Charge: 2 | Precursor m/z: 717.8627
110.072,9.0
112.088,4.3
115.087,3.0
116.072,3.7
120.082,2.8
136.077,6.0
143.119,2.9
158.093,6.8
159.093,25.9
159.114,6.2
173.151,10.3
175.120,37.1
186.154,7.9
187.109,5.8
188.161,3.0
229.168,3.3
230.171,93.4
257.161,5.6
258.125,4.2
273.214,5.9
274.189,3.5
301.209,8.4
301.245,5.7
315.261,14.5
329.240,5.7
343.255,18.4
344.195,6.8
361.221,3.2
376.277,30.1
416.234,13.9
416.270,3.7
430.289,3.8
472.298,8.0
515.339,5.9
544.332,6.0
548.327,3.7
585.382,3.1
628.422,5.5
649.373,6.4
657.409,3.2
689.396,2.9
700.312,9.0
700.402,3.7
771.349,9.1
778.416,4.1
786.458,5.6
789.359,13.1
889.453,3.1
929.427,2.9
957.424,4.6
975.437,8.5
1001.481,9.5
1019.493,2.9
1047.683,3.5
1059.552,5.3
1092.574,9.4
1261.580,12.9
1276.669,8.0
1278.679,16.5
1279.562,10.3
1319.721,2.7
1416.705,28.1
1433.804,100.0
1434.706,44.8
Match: unassigned

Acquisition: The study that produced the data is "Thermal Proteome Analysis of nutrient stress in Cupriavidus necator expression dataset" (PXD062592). The sample comes from Cupriavidus necator H16. The study examines how Cupriavidus necator H16 responds to nitrogen limitation, which induces PHA bioplastic production. Cells were grown 48 h in minimal gluconate medium with full or limited ammonium. They were compared by expression proteomics and by TMT-labelled thermal proteome profiling of intact cells across a heat gradient. Experimental condition: strain: H16; material: cells. Cleavage enzyme: trypsin. The spectra were recorded on Q Exactive. Peaks come from MaxQuant's processed lists, in which most multiply charged fragments are given as 1+.